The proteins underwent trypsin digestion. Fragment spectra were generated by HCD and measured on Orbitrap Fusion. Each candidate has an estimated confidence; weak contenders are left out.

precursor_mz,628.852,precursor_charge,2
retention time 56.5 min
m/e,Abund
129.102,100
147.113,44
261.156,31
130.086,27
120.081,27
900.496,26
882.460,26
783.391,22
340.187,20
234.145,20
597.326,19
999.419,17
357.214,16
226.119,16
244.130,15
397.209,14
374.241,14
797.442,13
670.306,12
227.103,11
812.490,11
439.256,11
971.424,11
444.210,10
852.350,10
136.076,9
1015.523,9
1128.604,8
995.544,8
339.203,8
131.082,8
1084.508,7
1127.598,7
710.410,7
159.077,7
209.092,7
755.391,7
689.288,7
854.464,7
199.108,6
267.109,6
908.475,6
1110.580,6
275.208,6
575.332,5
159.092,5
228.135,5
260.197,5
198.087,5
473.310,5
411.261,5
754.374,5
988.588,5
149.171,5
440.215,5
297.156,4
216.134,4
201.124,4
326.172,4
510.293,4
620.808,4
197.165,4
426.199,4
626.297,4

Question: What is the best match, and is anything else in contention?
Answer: {"KLDPIDNWKK": "95%"}

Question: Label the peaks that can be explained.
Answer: 129.102 is y1-H2O; 130.086 is y1-NH3; 147.113 is y1; 159.092 is immonium W; 275.208 is y2; 326.172 is LDP internal; 339.203 is b3-H2O; 340.187 is b3-NH3; 357.214 is b3; 439.256 is LDPI internal; 440.215 is PIDN internal; 575.332 is y4; 626.297 is PIDNW internal; 900.496 is y7; 1015.523 is y8; 1128.604 is y9
Another precursor seems to contribute: KGEEPELVLNK, charge 2, m/z 628.35; its peaks: 261.156 is y2; 374.241 is y3; 444.210 is b4; 473.310 is y4; 670.306 is b6; 783.391 is b7; 812.490 is y7; 882.460 is b8; 995.544 is b9; 1127.598 is y10